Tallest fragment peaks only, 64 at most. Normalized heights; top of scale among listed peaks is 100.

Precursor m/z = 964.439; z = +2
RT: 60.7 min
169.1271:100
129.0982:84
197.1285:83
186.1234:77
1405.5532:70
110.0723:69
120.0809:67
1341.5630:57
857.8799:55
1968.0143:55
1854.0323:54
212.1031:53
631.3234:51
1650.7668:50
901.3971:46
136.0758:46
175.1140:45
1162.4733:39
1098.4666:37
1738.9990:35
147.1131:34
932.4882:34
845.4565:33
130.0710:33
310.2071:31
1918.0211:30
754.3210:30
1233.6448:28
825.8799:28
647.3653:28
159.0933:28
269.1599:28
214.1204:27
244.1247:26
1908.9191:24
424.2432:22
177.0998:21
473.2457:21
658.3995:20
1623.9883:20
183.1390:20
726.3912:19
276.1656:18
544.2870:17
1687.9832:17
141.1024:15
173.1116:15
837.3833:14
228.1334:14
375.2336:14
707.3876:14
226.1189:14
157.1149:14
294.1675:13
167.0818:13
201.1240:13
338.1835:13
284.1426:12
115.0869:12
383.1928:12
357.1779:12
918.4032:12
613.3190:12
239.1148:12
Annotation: 120.08 (imm. F); 186.12 (a2); 214.12 (b2); 276.17 (y2); 357.18 (int(LNE)); 375.23 (y3); 754.32 (y6); 825.88 (y14-CH4SO++); 857.88 (y14++); 901.40 (y7); 1098.47 (y9-CH4SO); 1162.47 (y9); 1341.56 (y11-CH4SO); 1405.55 (y11); 1650.77 (y14-CH4SO)
Putative peptide: NVPVLNENM(ox)FC(mmts)TEVTR
Probability correct: 90%
Monoisotopic mass: 1926.8638 Da
Bond coverage: 7 of 15
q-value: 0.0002
Residues whose order the peaks leave open: N1-V2, P3-L5, N6-E7, N8-M9, C11-E13, T15-R16

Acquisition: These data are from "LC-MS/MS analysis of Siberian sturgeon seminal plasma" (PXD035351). Origin (species): Acipenser baerii. Experimental condition: material: seminal plasma; treatment: LH-RH injection. The proteins underwent trypsin digestion. Acquired on Orbitrap Exploris 480.